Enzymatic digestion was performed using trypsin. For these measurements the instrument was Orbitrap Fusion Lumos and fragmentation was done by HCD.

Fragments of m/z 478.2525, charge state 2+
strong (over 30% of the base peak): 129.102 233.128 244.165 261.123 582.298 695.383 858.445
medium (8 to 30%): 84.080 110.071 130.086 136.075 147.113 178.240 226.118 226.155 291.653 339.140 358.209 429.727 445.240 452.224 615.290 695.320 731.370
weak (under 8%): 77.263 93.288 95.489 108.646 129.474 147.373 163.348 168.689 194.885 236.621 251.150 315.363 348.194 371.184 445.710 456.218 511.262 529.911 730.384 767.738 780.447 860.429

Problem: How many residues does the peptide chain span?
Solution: 8 residues.

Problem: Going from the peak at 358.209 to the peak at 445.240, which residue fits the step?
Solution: For a gap of 87.031, the match is serine (S), with residue mass 87.032.

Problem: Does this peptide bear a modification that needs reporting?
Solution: No.

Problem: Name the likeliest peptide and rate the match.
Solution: PYLHSNPK 99%

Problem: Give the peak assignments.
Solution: y(1) at 147.11 | y(2) at 244.17 | y(3) at 358.21 | y(4) at 445.24 | y(5) at 582.30 | y(5)²⁺ at 291.65 | y(6) at 695.38 | y(6)²⁺ at 348.19 | y(7) at 858.45 | y(7)²⁺ at 429.73 | b(2) at 261.12 | b(4) at 511.26 | y(1)-H2O at 129.10 | y(1)-NH3 at 130.09 | y(2)-H2O at 226.16 | b(6)-NH3 at 695.32 | a(2) at 233.13 | internal-LH at 251.15 | internal-HSN at 339.14 | internal-LHSN at 452.22 | immonium K-NH3 at 84.08 | immonium H at 110.07 | immonium Y at 136.08

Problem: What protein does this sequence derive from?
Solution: Dipeptidase (CTM59_06910, A0A2M8TPD2), residues 305 to 312 (other genes whose proteins hold it: 9).